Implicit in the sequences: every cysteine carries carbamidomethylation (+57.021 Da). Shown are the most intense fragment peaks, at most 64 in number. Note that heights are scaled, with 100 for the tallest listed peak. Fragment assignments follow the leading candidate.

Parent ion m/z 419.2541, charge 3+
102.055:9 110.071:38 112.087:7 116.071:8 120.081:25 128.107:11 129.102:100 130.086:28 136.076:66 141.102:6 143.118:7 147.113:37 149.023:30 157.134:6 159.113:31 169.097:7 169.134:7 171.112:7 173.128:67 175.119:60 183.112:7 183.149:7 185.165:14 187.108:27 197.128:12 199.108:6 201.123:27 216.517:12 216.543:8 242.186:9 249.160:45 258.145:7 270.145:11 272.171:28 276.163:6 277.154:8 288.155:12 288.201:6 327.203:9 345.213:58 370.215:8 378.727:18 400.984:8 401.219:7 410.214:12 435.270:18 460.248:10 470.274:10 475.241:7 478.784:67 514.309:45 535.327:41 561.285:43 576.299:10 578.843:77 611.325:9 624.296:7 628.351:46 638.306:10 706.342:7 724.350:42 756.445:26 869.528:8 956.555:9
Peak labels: [(175.12, "y1"), (514.31, "y4"), (628.35, "y5"), (756.45, "y6"), (378.73, "y6 2+"), (869.53, "y7"), (435.27, "y7 2+"), (956.56, "y8"), (478.78, "y8 2+"), (535.33, "y9 2+"), (578.84, "y10 2+"), (187.11, "b2"), (611.33, "y5-NH3"), (370.22, "y6-NH3 2+"), (470.27, "y8-NH3 2+"), (169.10, "b2-H2O"), (159.11, "a2"), (270.15, "SLS-H2O internal"), (288.16, "SLS internal"), (112.09, "imm. R-NH3")]
First choice: VSLSLKNPNKR (prob. 0.99)
Theoretical neutral mass: 1254.7408 Da | Precursor error: -0.3 ppm | Intensity explained: 38% | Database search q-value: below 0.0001 | Source protein: Vacuolar protein sorting-associated protein 26B (Vps26b, Q8C0E2) | Species: Mus musculus

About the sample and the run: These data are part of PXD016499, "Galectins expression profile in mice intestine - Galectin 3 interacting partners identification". The sample derives from Mus musculus. Sample details: strain: C57BL/6; material: jejunum enterocytes. Peptides were generated by digestion with trypsin. Precursors were fragmented using HCD.